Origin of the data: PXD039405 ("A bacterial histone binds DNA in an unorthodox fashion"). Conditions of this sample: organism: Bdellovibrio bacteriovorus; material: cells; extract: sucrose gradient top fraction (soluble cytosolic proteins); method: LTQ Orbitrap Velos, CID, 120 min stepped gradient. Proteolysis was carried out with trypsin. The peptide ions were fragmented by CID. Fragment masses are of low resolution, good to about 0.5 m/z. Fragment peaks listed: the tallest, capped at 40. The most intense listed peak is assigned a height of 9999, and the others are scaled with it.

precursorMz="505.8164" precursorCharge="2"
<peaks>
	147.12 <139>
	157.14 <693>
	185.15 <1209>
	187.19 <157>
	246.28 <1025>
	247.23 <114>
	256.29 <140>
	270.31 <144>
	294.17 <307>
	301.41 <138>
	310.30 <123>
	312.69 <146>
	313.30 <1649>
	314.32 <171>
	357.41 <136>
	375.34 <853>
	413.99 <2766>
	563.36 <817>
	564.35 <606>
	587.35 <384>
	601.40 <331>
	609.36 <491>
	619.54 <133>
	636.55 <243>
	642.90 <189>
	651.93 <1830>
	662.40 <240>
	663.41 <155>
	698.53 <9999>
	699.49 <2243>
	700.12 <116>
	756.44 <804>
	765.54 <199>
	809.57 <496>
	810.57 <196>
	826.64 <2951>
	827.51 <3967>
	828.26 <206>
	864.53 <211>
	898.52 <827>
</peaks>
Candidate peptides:
#1 AIQPILEVK (0.99)
Chemical formula: C47H83N11O13; Precursor error: +1.1 ppm; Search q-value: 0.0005; Protein: Putative oligopeptide transport system ATP-binding protein (appD, Q6ML33); Location: 2-10; Precursor neutral mass: 1009.618 Da
Labelled peaks: 157.14 (a2), 185.15 (b2), 246.28 (y2), 313.30 (b3), 375.34 (y3), 413.99 (y7^2+), 601.40 (y5), 636.55 (b6), 698.53 (y6), 699.49 (y6 iso1), 765.54 (b7), 809.57 (y7-NH3), 810.57 (y7-NH3 iso1), 826.64 (y7), 864.53 (b8)